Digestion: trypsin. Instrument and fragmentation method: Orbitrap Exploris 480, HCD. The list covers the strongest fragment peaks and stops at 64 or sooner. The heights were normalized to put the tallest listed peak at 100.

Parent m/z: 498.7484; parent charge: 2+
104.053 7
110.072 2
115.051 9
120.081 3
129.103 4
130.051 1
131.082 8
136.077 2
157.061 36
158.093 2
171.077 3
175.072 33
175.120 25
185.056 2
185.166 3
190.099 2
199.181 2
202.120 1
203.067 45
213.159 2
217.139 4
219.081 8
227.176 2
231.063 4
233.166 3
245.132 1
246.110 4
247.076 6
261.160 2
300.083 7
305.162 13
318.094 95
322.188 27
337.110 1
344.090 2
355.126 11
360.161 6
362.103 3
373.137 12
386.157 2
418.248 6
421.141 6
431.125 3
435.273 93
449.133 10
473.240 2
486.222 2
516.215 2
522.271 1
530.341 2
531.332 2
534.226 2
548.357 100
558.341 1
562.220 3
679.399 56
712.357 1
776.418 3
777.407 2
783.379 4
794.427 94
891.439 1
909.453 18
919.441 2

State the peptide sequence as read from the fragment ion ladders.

The neutral mass calculated from the precursor m/z 498.7484 and charge 2+ is 995.482 Da.

y series, reading in from the C-terminus, initial value water plus a proton (19.018):
y1 175.120: +156.102 = R
y2 322.188: +147.068 = F
y3 435.273: +113.085 = L/I
y4 548.357: +113.084 = L/I
y5 679.399: +131.042 = M
y6 794.427: +115.028 = D
y7 909.453: +115.026 = D
From the final y ion to the full peptide (MH+): 87.04 = S

b series | from N-terminus | start H+ (1.007):
b2 203.067: +202.060 = a gap (could be A + M, or C + V, or D + S, in either order)
b3 318.094: +115.027 = D
b4 449.133: +131.039 = M
b5 562.220: +113.087 = L/I
Step from the last b ion to MH+ less water: 416.26 = an unassigned stretch

The sequence assigned to this spectrum is SDDMIIFR, and its computed mass is 995.475 Da. The masses do not tell L from I, so that choice is not read from the ladders.

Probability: 99%
Fragment annotation: 175.120 y1, 322.188 y2, 435.273 y3, 548.357 y4, 679.399 y5, 794.427 y6, 909.453 y7, 203.067 b2, 318.094 b3, 449.133 b4, 562.220 b5, 158.093 y1-NH3, 305.162 y2-NH3, 418.248 y3-NH3, 531.332 y4-NH3, 776.418 y6-H2O, 777.407 y6-NH3, 891.439 y7-H2O, 185.056 b2-H2O, 300.083 b3-H2O, 431.125 b4-H2O, 175.072 a2, 421.141 a4, 534.226 a5, 199.181 int. II-CO, 217.139 int. MI-CO, 219.081 int. DM-CO, 227.176 int. II, 231.063 int. DD, 233.166 int. IF-CO, 245.132 int. MI, 247.076 int. DM, 261.160 int. IF, 360.161 int. DMI, 362.103 int. DDM, 104.053 M immonium, 120.081 F immonium